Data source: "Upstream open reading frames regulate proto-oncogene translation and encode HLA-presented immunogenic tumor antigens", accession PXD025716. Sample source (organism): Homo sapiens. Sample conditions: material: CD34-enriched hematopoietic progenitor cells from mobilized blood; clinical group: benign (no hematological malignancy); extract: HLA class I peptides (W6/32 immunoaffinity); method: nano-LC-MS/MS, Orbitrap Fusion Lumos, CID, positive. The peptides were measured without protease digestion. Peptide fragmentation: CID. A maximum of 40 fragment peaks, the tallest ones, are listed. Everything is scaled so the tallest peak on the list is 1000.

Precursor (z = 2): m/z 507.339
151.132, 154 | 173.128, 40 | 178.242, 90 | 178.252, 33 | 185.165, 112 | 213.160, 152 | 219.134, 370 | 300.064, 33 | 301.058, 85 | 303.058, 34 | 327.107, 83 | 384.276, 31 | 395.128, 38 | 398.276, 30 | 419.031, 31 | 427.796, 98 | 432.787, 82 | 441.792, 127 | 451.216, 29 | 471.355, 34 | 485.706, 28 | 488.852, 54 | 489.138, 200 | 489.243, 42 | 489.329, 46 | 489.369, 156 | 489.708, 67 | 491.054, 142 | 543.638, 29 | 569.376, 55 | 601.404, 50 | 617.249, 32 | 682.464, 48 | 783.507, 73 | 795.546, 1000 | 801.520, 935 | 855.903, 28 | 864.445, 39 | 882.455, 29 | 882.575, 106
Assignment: IVSLRLLSL 99%
Modifications: none
Chemical formula: C47H88N12O12
Calculated mass: 1012.6645 Da
Share of listed intensity explained: 65%
Bond coverage: 6 of 8
From protein: Uncharacterized protein C3orf38 (C3orf38, Q5JPI3)
Measured neutral mass: 1012.663 Da
Order not shown by the fragments: I1-V2, S3-L4
Annotated peaks:
151.132, 154 ? | 173.128, 40 ? | 178.242, 90 ? | 178.252, 33 ? | 185.165, 112 a2 | 213.160, 152 b2 | 219.134, 370 y2 | 300.064, 33 ? | 301.058, 85 ? | 303.058, 34 ? | 327.107, 83 ? | 384.276, 31 ? | 395.128, 38 ? | 398.276, 30 b7++ | 419.031, 31 ? | 427.796, 98 ? | 432.787, 82 b8-H2O++ | 441.792, 127 b8++ | 451.216, 29 ? | 471.355, 34 ? | 485.706, 28 ? | 488.852, 54 ? | 489.138, 200 ? | 489.243, 42 ? | 489.329, 46 ? | 489.369, 156 ? | 489.708, 67 ? | 491.054, 142 ? | 543.638, 29 ? | 569.376, 55 b5 | 601.404, 50 y5 | 617.249, 32 ? | 682.464, 48 b6 | 783.507, 73 y7-H2O | 795.546, 1000 b7 | 801.520, 935 y7 | 855.903, 28 ? | 864.445, 39 ? | 882.455, 29 ? | 882.575, 106 b8